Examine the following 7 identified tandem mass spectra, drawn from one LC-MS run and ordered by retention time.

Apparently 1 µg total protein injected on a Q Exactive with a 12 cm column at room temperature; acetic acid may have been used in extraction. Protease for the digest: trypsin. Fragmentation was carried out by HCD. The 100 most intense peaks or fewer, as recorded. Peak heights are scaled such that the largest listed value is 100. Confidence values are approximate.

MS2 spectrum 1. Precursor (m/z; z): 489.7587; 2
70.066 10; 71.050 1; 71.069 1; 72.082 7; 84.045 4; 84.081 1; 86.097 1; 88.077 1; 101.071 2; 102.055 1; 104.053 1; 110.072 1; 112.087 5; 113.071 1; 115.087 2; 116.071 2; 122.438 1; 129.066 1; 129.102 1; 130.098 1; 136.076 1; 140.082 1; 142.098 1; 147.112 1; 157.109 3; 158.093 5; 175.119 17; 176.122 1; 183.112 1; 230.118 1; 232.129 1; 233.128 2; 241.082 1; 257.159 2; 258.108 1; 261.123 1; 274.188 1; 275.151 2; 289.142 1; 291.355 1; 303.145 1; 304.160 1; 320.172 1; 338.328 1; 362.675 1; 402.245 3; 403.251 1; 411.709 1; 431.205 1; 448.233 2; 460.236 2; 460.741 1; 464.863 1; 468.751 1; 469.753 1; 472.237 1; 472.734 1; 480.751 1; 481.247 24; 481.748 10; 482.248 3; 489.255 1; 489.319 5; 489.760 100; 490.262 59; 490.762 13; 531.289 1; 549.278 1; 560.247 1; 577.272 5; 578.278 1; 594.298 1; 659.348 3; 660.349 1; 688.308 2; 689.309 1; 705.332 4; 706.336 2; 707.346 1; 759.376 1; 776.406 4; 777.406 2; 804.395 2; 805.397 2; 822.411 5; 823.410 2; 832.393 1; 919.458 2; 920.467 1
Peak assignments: y_1+ 175.12 | y_2+ 274.19 | y_3+ 402.25 | y_4+ 531.29 | y_5+ 659.35 | y_6+ 822.41 | y_6++ 411.71 | b_2+ 320.17 | b_3+ 448.23 | b_4+ 577.27 | b_4++ 289.14 | b_5+ 705.33 | b_6+ 804.40 | y_1-H2O+ 157.11 | y_1-NH3+ 158.09 | y_2-NH3+ 257.16 | b_2-NH3+ 303.15 | b_3-NH3+ 431.21 | b_4-NH3+ 560.25 | b_5-NH3+ 688.31 | a_4+ 549.28 | a_6+ 776.41 | precursor-H2O++ 480.75 | precursor-NH3++ 481.25 | precursor++ 489.76 | internal QE 258.11 | immonium V 72.08 | immonium E-H2O 84.05 | immonium Q 101.07 | immonium E 102.06 | immonium R-NH3 112.09 | immonium Y 136.08 | y_1+ isotope 176.12 | y_3+ isotope 403.25 | precursor-NH3++ isotope 481.75 | precursor-NH3++ 2nd isotope 482.25 | precursor++ isotope 490.26 | precursor++ 2nd isotope 490.76 | b_4+ isotope 578.28 | y_5+ isotope 660.35 | b_5-NH3+ isotope 689.31 | b_5+ isotope 706.34 | a_6+ isotope 777.41 | b_6+ isotope 805.40 | y_6+ isotope 823.41
First choice: RYQEQVR
Confidence: very high

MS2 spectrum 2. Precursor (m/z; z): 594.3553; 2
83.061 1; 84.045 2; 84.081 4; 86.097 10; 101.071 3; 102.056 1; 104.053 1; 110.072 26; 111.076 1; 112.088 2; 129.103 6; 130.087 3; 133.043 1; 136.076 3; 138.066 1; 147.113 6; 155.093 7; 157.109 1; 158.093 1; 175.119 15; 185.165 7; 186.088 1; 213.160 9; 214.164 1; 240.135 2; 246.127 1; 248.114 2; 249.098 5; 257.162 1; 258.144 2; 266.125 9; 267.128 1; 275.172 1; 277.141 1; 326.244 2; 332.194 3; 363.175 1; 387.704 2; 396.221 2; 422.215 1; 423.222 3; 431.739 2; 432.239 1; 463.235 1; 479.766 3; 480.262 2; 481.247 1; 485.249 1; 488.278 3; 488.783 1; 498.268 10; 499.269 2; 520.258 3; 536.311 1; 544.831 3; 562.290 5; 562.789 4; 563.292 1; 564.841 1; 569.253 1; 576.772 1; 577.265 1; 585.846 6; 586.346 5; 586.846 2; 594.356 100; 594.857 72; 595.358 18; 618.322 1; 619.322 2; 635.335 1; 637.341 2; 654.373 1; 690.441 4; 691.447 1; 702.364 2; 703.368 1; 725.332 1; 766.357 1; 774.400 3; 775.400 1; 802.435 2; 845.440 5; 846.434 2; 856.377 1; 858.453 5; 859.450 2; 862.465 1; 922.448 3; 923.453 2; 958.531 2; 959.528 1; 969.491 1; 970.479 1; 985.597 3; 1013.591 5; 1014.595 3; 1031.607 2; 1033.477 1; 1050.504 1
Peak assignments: y_1+ 175.12 | y_4+ 498.27 | y_5+ 654.37 | y_6++ 396.22 | y_7+ 862.47 | y_7++ 431.74 | y_8++ 488.28 | b_2+ 213.16 | b_3+ 326.24 | b_6+ 690.44 | b_9+ 1013.59 | y_1-H2O+ 157.11 | y_1-NH3+ 158.09 | y_4-H2O+ 480.26 | y_5-NH3+ 637.34 | y_6-NH3+ 774.40 | y_6-NH3++ 387.70 | y_7-NH3+ 845.44 | y_7-NH3++ 423.22 | y_8-NH3+ 958.53 | y_8-NH3++ 479.77 | y_9-NH3++ 536.31 | a_2+ 185.17 | a_9+ 985.60 | precursor-NH3++ 585.85 | precursor++ 594.36 | immonium E-H2O 84.05 | immonium L/I 86.10 | immonium E 102.06 | immonium H 110.07 | immonium R-NH3 112.09 | immonium H isotope 111.08 | b_2+ isotope 214.16 | y_7++ isotope 432.24 | y_8++ isotope 488.78 | y_4+ isotope 499.27 | precursor-NH3++ isotope 586.35 | precursor-NH3++ 2nd isotope 586.85 | precursor++ isotope 594.86 | precursor++ 2nd isotope 595.36 | b_6+ isotope 691.45 | y_6-NH3+ isotope 775.40 | y_8-NH3+ isotope 959.53 | b_9+ isotope 1014.60
First choice: VLIAHRPPER
Confidence: very high

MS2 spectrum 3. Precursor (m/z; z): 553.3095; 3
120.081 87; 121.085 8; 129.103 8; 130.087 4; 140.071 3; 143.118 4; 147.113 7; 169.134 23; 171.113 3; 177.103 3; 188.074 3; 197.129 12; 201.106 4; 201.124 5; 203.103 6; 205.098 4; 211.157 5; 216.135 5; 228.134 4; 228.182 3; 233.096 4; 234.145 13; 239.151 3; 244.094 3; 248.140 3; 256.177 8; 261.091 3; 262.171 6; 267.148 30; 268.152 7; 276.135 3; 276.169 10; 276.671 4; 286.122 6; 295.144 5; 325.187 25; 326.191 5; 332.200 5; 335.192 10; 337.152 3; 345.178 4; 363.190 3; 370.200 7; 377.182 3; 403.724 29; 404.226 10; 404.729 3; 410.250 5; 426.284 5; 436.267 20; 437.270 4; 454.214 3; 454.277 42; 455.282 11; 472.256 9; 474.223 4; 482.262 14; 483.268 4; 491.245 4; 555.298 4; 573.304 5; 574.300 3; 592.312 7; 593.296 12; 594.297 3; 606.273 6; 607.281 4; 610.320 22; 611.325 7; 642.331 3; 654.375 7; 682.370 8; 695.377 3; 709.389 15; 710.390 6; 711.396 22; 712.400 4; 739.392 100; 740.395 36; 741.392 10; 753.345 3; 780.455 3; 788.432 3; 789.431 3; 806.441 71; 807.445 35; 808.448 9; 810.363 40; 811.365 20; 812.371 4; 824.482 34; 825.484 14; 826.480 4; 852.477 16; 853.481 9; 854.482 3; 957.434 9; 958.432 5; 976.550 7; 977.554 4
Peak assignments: y_1+ 147.11 | y_2+ 234.15 | y_3+ 335.19 | y_4+ 482.26 | y_5+ 610.32 | y_6+ 709.39 | y_7+ 806.44 | y_7++ 403.72 | y_9+ 976.55 | b_2+ 256.18 | b_4+ 454.28 | b_5++ 276.17 | b_6+ 682.37 | b_7+ 739.39 | b_7++ 370.20 | b_8+ 852.48 | y_1-H2O+ 129.10 | y_1-NH3+ 130.09 | y_2-H2O+ 216.14 | y_5-H2O+ 592.31 | y_5-NH3+ 593.30 | y_7-H2O+ 788.43 | b_2-NH3+ 239.15 | b_4-H2O+ 436.27 | a_2+ 228.18 | a_4+ 426.28 | a_6+ 654.38 | a_7+ 711.40 | a_8+ 824.48 | internal GL-CO 143.12 | internal VP-CO 169.13 | internal GL 171.11 | internal VP 197.13 | internal VQ 228.13 | internal QF-CO 248.14 | internal QF 276.14 | internal PMG 286.12 | internal PVQ 325.19 | internal QFT 377.18 | internal PVQF 472.26 | internal PVQFT 573.30 | immonium F 120.08 | immonium F isotope 121.09 | b_5++ isotope 276.67 | internal PVQ isotope 326.19 | y_7++ isotope 404.23 | y_7++ 2nd isotope 404.73 | b_4-H2O+ isotope 437.27 | b_4+ isotope 455.28 | y_4+ isotope 483.27 | y_5-NH3+ isotope 594.30 | y_5+ isotope 611.33 | y_6+ isotope 710.39 | a_7+ isotope 712.40 | b_7+ isotope 740.40 | b_7+ 2nd isotope 741.39 | y_7-H2O+ isotope 789.43 | y_7+ isotope 807.45 | y_7+ 2nd isotope 808.45 | a_8+ isotope 825.48 | a_8+ 2nd isotope 826.48 | b_8+ isotope 853.48 | b_8+ 2nd isotope 854.48 | y_9+ isotope 977.55
First choice: RVPTPMGLPVQFTSK
Confidence: very high
Probable second peptide in the scan: FFGFDQESK, charge 2, m/z 552.76; its peaks: b_2+ 295.14 | y_3+ 363.19 | y_4+ 491.25 | y_5+ 606.27 | y_6+ 753.35 | y_7+ 810.36 | y_8+ 957.43

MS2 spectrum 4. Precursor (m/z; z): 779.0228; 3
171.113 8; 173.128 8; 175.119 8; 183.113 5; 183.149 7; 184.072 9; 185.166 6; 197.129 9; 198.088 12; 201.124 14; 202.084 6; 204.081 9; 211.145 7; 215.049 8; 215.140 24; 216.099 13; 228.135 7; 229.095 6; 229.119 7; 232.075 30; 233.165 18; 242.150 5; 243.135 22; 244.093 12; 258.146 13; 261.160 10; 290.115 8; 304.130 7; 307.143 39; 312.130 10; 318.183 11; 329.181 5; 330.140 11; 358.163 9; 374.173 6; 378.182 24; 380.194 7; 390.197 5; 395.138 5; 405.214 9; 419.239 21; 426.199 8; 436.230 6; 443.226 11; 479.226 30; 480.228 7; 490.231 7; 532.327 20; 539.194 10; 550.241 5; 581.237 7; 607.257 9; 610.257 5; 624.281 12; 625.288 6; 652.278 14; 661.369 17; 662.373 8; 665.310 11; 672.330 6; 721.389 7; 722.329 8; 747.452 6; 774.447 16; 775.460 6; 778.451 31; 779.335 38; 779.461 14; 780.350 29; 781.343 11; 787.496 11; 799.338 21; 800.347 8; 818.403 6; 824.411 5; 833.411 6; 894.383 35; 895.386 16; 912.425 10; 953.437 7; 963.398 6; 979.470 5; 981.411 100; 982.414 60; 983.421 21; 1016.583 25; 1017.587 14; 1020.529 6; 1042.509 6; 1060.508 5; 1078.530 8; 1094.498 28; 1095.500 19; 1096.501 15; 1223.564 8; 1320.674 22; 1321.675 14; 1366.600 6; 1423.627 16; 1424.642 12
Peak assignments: y_2+ 307.14 | y_3+ 378.18 | y_4+ 479.23 | y_5+ 665.31 | y_6+ 722.33 | y_8+ 894.38 | y_9+ 981.41 | y_10+ 1094.50 | y_13+ 1366.60 | y_14+ 1423.63 | b_2+ 232.08 | b_3+ 395.14 | b_5+ 539.19 | b_6+ 652.28 | b_7+ 799.34 | b_8+ 912.43 | y_2-NH3+ 290.12 | y_9-H2O+ 963.40 | b_7-H2O+ 781.34 | b_12-H2O+ 1223.56 | a_2+ 204.08 | a_6+ 624.28 | internal GGS-H2O 184.07 | internal GGS 202.08 | internal IGG 228.14 | internal SGI 258.15 | internal GIF 318.18 | internal SQI 329.18 | internal GGSQ 330.14 | internal SGIF 405.21 | y_4+ isotope 480.23 | a_6+ isotope 625.29 | b_7+ isotope 800.35 | y_8+ isotope 895.39 | y_9+ isotope 982.41 | y_9+ 2nd isotope 983.42 | y_10+ isotope 1095.50 | y_10+ 2nd isotope 1096.50 | y_14+ isotope 1424.64
First choice: AC(cam)YSGIFIGGSQISDGGWTAC(cam)K
Confidence: very high

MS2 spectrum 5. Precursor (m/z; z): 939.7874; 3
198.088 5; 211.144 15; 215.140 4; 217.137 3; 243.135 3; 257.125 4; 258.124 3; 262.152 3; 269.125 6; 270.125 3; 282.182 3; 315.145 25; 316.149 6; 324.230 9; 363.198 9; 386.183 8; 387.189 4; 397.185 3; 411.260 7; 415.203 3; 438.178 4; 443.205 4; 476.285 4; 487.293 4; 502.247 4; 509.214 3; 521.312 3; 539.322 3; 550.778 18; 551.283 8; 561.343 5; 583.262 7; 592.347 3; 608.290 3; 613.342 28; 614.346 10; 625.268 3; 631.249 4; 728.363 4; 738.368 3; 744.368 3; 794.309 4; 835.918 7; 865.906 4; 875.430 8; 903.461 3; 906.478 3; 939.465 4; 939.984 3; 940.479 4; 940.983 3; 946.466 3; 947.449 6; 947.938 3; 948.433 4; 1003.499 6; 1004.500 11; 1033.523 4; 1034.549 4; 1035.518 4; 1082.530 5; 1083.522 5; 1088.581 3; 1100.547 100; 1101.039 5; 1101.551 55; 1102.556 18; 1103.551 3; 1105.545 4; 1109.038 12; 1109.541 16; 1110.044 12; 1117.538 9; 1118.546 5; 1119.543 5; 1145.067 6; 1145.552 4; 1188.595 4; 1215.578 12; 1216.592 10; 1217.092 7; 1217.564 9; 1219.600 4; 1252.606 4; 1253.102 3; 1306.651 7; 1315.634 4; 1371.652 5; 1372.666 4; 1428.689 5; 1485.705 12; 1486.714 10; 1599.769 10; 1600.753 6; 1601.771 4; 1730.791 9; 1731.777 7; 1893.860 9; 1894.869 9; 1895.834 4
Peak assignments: y_2+ 262.15 | y_3+ 363.20 | y_4+ 476.29 | y_5+ 613.34 | y_6+ 728.36 | y_7+ 875.43 | y_8+ 946.47 | y_9+ 1003.50 | y_9++ 502.25 | y_10+ 1100.55 | y_10++ 550.78 | y_11+ 1215.58 | y_11++ 608.29 | y_13+ 1371.65 | y_14+ 1428.69 | y_15+ 1485.71 | y_16+ 1599.77 | y_17+ 1730.79 | y_17++ 865.91 | y_18+ 1893.86 | y_18++ 947.45 | y_21++ 1109.04 | b_3+ 315.15 | b_4+ 386.18 | b_5+ 443.21 | y_10-H2O+ 1082.53 | y_10-NH3+ 1083.52 | b_7-H2O+ 583.26 | b_10-H2O+ 906.48 | b_13-NH3+ 1315.63 | internal PL 211.14 | internal IT 215.14 | internal AW 258.12 | internal APL 282.18 | internal PLI 324.23 | internal PLIY 487.29 | b_3+ isotope 316.15 | b_4+ isotope 387.19 | y_10++ isotope 551.28 | y_5+ isotope 614.35 | y_10+ isotope 1101.55 | y_10+ 2nd isotope 1102.56 | y_10+ 3rd isotope 1103.55 | y_21++ isotope 1109.54 | y_21++ 2nd isotope 1110.04 | y_11+ isotope 1216.59 | y_13+ isotope 1372.67 | y_15+ isotope 1486.71 | y_18+ isotope 1894.87
First choice: GAWAGSAPLIYMNGGGVDPGAFDHITSR
Confidence: very high

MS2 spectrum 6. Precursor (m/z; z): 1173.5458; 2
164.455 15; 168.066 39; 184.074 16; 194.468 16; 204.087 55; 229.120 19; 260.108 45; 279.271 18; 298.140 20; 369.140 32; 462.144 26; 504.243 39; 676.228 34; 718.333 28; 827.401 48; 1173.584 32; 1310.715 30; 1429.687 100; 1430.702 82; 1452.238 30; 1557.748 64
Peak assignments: y_4+ 504.24 | y_6+ 718.33 | y_12+ 1429.69 | y_14+ 1557.75 | b_2+ 260.11 | b_5+ 676.23 | y_15-NH3++ 827.40 | internal C(cam)WD 462.14 | y_12+ isotope 1430.70
First choice: VC(cam)WDDIGAPLEC(cam)VLDVENNK
Confidence: high

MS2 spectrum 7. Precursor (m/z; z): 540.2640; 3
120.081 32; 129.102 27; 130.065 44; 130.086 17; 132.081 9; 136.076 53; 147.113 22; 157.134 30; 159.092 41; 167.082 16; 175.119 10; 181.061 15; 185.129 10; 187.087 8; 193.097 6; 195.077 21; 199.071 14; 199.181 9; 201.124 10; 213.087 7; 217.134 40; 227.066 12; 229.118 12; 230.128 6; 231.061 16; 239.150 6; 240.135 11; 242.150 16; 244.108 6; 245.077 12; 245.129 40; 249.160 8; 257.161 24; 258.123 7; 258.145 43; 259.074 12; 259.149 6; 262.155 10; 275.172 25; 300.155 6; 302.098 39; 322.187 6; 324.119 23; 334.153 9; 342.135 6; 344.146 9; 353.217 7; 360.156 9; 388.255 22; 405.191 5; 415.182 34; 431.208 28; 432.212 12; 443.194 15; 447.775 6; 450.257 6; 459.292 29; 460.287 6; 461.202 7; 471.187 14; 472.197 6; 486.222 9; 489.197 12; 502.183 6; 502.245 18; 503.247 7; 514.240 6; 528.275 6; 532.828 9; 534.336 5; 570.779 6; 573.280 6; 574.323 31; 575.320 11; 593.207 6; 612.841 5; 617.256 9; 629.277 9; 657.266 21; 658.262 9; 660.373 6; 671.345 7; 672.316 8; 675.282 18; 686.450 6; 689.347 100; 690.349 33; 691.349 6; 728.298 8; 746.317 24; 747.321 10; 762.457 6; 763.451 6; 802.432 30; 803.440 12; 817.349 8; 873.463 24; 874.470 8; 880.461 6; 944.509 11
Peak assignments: y_1+ 147.11 | y_2+ 275.17 | y_3+ 388.26 | y_4+ 459.29 | y_5+ 574.32 | y_6+ 689.35 | y_7+ 802.43 | y_8+ 873.46 | y_9+ 944.51 | b_2+ 245.08 | b_3+ 342.14 | b_4+ 489.20 | b_5+ 675.28 | b_6+ 746.32 | b_7+ 817.35 | y_1-H2O+ 129.10 | y_1-NH3+ 130.09 | y_2-H2O+ 257.16 | y_2-NH3+ 258.15 | y_6-H2O+ 671.35 | y_6-NH3+ 672.32 | b_2-H2O+ 227.07 | b_3-H2O+ 324.12 | b_4-H2O+ 471.19 | b_5-H2O+ 657.27 | b_6-H2O+ 728.30 | a_4+ 461.20 | internal AI-CO 157.13 | internal AI 185.13 | internal ID-CO 201.12 | internal DP 213.09 | internal PF-CO 217.13 | internal ID 229.12 | internal WA-CO 230.13 | internal DD 231.06 | internal LQ 242.15 | internal PF 245.13 | internal WA 258.12 | internal AID 300.16 | internal DDA 302.10 | internal FW 334.15 | internal IDD 344.15 | internal DPF 360.16 | internal FWA 405.19 | internal AIDD 415.18 | internal PFW 431.21 | internal PFWA 502.25 | internal PFWAA 573.28 | immonium F 120.08 | immonium W 159.09 | y_2-NH3+ isotope 259.15 | internal PFW isotope 432.21 | internal PFWA isotope 503.25 | y_6+ isotope 690.35 | y_6+ 2nd isotope 691.35 | b_6+ isotope 747.32 | y_7+ isotope 803.44 | y_8+ isotope 874.47
First choice: EDPFWAAIDDALQK
Confidence: very high